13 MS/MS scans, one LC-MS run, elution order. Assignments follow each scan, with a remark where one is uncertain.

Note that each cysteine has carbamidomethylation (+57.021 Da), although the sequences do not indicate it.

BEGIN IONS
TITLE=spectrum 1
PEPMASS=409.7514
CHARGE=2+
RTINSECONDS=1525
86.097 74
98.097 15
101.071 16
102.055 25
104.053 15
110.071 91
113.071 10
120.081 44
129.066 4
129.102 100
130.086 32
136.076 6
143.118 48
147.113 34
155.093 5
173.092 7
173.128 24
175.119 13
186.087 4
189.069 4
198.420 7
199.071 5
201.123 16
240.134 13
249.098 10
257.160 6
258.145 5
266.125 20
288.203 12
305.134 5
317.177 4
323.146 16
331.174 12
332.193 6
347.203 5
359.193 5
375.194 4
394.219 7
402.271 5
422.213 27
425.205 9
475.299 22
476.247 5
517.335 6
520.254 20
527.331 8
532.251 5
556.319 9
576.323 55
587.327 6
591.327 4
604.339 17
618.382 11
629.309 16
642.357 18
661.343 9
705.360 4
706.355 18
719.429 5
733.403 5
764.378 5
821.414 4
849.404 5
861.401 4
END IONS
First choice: VTTSAVIK, probability 80%
Ions assigned: immonium L/I (86.10), y1-H2O (129.10), y1-NH3 (130.09), y1 (147.11), a2 (173.13), b2 (201.12), y5 (517.34), y6 (618.38), y7 (719.43)

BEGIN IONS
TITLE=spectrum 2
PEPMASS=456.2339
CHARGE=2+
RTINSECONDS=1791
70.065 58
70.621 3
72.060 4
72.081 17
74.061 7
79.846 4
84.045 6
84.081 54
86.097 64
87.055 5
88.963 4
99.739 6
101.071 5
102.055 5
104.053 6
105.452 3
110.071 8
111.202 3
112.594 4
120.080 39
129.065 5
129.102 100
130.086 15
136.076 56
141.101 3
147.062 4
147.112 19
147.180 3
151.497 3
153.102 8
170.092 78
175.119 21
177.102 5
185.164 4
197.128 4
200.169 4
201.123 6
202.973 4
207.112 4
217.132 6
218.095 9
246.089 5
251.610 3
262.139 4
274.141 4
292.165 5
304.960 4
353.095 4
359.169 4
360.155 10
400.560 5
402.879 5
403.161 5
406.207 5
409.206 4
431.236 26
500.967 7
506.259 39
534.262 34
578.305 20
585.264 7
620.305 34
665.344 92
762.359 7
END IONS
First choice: YKNPFDK, probability 60%
Ions assigned: immonium P (70.07), immonium K-NH3 (84.08), immonium N (87.06), immonium F (120.08), y1-H2O (129.10), y1-NH3 (130.09), immonium Y (136.08), y1 (147.11), y2 (262.14), b2 (292.17), internal-NPF (359.17), internal-PFD (360.16), b3 (406.21), y3 (409.21), y4 (506.26), y5 (620.31)

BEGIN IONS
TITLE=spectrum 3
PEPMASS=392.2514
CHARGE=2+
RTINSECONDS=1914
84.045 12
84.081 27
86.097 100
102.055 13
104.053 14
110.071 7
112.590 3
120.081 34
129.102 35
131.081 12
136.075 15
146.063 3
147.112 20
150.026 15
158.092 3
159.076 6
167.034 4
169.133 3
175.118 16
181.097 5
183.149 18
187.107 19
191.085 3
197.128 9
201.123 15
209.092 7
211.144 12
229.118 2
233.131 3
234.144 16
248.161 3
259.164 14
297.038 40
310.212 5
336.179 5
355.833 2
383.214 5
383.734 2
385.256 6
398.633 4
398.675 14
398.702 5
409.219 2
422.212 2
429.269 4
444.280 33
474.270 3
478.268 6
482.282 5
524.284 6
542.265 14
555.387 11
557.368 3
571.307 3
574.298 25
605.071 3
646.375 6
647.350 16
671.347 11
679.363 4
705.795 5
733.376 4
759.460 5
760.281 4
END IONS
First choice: unknown

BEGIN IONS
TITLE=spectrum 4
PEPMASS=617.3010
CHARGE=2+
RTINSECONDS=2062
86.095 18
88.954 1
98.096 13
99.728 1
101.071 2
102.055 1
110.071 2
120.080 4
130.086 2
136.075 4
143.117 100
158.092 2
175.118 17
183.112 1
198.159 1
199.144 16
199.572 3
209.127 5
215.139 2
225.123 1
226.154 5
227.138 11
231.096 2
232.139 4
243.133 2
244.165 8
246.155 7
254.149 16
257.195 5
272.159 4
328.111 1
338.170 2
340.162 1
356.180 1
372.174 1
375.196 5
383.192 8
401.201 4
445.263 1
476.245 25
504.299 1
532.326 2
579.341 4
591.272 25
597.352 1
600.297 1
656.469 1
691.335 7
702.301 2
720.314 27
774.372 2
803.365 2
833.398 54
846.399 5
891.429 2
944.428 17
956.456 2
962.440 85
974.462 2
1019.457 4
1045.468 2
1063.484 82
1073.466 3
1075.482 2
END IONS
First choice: unidentified

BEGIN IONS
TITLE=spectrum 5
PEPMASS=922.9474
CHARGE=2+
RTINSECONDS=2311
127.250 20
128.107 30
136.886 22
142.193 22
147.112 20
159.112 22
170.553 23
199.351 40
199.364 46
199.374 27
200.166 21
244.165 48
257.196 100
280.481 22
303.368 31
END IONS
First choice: no reliable match

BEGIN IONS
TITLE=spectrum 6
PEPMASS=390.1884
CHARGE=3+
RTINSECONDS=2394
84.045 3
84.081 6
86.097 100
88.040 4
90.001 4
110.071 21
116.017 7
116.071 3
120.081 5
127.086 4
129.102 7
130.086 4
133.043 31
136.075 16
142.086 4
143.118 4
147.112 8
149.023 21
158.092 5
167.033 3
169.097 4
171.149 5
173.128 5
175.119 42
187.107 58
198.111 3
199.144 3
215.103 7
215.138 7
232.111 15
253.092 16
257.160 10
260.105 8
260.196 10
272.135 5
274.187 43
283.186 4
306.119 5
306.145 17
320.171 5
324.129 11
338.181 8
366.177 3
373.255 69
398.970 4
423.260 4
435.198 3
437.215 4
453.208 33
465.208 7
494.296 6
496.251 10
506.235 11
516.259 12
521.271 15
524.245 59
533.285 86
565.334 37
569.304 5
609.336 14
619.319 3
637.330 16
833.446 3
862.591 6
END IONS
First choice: SSEDILDSFR, probability 50%
Ions assigned: immonium E-H2O (84.05), immonium L/I (86.10), immonium D (88.04), immonium F (120.08), y1-NH3 (158.09), y1 (175.12), y4-H2O (506.24), y4 (524.25), y5-H2O (619.32), y5 (637.33)
Likely co-fragmented peptide: SLHDALCVVR, 3+, precursor 390.54. Ions: y2 (274.19), b3 (338.18), y3 (373.26), b4 (453.21), y4 (533.29)

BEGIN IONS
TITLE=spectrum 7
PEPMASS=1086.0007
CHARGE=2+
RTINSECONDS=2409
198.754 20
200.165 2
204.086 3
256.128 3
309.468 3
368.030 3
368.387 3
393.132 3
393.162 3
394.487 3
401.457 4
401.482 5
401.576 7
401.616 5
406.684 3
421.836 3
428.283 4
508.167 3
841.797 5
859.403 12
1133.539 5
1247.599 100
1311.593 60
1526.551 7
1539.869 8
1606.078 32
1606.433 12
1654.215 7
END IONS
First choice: unassigned

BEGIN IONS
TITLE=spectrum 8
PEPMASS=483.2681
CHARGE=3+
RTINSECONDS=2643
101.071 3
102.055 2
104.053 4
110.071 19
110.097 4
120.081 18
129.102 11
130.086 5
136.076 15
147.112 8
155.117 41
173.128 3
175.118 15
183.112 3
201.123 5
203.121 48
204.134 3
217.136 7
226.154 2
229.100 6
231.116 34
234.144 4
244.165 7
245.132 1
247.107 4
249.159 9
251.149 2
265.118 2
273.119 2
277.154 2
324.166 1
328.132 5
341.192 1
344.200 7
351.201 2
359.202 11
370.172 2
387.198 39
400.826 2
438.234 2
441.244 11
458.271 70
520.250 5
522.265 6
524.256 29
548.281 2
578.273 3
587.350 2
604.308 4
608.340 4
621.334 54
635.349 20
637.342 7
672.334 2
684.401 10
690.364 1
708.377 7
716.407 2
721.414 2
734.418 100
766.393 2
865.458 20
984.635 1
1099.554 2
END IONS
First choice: no reliable match
Several fragments fit a peptide of similar m/z: VMLYPSRV, 2+, precursor 482.77. Ions: b2 (231.12), b3 (344.20), y4 (458.27), y5 (621.33), y6 (734.42), y7 (865.46)

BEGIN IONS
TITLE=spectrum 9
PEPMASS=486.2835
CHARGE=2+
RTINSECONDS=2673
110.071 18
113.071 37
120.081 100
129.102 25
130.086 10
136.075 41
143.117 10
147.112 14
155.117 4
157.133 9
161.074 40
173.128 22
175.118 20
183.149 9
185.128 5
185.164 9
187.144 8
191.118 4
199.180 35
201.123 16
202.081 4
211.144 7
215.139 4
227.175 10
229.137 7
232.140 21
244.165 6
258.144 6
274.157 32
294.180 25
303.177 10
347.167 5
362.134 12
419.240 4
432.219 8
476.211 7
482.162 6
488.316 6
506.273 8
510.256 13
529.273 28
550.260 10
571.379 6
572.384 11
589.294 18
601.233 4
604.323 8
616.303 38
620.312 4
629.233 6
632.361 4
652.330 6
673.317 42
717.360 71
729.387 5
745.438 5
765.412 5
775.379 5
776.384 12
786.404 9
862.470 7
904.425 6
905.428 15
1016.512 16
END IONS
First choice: no reliable match

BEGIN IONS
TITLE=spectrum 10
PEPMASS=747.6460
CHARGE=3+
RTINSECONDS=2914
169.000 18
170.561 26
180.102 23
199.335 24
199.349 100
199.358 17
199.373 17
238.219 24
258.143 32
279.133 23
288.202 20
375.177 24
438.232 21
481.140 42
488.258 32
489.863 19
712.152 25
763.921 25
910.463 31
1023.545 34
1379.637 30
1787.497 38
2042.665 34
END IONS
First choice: no confident match

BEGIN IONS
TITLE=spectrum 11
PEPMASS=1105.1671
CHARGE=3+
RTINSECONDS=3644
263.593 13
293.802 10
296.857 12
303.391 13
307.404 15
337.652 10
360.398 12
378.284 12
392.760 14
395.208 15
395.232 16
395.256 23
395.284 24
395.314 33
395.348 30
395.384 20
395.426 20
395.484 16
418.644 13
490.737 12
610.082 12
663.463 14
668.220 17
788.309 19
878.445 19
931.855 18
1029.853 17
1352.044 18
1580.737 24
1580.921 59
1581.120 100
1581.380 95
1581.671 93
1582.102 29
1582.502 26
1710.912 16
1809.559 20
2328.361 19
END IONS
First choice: no reliable match

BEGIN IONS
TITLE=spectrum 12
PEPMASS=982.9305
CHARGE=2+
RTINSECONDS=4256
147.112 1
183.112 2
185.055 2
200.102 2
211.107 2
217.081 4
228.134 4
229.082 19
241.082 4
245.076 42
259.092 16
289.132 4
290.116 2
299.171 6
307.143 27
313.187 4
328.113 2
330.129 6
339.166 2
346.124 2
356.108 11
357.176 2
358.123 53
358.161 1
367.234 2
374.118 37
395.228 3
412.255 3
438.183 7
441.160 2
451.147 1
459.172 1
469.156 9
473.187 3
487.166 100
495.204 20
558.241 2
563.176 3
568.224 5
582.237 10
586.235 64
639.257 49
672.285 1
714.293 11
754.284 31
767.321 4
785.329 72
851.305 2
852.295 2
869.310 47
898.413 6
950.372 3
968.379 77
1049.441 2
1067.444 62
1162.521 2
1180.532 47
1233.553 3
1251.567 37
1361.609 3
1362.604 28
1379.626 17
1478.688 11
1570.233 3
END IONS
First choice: unknown

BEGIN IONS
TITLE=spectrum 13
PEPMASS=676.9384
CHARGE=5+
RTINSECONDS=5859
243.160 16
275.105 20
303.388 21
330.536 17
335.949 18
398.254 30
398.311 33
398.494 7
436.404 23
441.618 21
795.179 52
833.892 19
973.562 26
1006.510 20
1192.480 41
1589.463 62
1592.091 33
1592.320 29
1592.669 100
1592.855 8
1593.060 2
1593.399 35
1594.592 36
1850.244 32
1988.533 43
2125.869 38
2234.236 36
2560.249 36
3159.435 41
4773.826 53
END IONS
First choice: no reliable match

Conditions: Organism of origin: Schistosoma mansoni. Reanalysis of shotgun proteomics data from dissected esophageal fragments of adult Schistosoma mansoni worms, aimed at characterising esophageal gland proteins (such as MEG proteins) as potential vaccine antigens. The original design compared esophageal fragments with the posterior male body as a reference proteome. Sample details: material: esophageal fragment of adult worm; time: adult, 45 days after mouse infection. Cleaved with trypsin. The mass spectrometer was Q Exactive HF.